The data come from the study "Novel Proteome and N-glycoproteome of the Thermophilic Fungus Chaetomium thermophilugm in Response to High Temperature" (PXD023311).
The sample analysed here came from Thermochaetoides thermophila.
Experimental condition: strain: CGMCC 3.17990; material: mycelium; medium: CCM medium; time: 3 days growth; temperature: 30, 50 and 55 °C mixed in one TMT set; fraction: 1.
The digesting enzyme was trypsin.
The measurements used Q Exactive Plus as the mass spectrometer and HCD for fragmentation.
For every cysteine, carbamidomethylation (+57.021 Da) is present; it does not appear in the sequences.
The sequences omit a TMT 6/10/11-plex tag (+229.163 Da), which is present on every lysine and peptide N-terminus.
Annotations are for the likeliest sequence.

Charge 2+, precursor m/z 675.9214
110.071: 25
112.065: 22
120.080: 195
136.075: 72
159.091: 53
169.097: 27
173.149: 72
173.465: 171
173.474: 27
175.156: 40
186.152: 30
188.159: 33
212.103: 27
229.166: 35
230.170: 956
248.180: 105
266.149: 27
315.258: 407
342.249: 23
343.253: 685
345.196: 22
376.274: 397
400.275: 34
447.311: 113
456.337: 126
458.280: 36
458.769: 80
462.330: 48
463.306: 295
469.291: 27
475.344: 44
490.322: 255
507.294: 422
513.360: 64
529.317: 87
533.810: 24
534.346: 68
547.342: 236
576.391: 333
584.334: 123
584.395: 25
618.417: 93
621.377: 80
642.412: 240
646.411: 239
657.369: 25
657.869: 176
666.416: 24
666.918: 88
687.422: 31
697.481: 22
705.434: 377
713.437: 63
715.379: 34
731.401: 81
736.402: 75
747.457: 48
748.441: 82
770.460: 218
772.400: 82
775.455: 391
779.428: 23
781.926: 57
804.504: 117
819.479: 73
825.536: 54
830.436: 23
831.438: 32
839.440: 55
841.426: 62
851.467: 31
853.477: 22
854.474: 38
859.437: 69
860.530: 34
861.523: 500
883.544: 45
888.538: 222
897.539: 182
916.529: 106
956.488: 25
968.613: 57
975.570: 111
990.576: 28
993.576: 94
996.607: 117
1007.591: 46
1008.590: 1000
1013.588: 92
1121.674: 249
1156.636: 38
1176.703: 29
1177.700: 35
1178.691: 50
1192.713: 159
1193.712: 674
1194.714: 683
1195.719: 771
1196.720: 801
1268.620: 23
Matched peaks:
376.274	y1
463.306	y2
576.391	y3
705.434	y4
804.504	y5
861.523	y6
1008.590	y7
343.253	b1
490.322	b2
547.342	b3
646.411	b4
775.455	b5
888.538	b6
975.570	b7
687.422	y4-H2O
990.576	y7-H2O
315.258	a1
462.330	a2
618.417	a4
747.457	a5
666.918	precursor-H2O++
120.080	imm F
230.170	cleaved tag
Hits:
  IFGVELSK (confidence 0.99)
PTMs: only the fixed ones | Monoisotopic mass: 1349.8324 Da | Precursor mass error: -3.1 ppm | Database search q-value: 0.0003 | Source protein: G domain-containing protein (CTHT_0071850, G0SFR6) | Protein positions: 44-51 | Organism: Chaetomium thermophilum | Neutral mass: 1349.828 Da | Order not fixed by the main ion series: none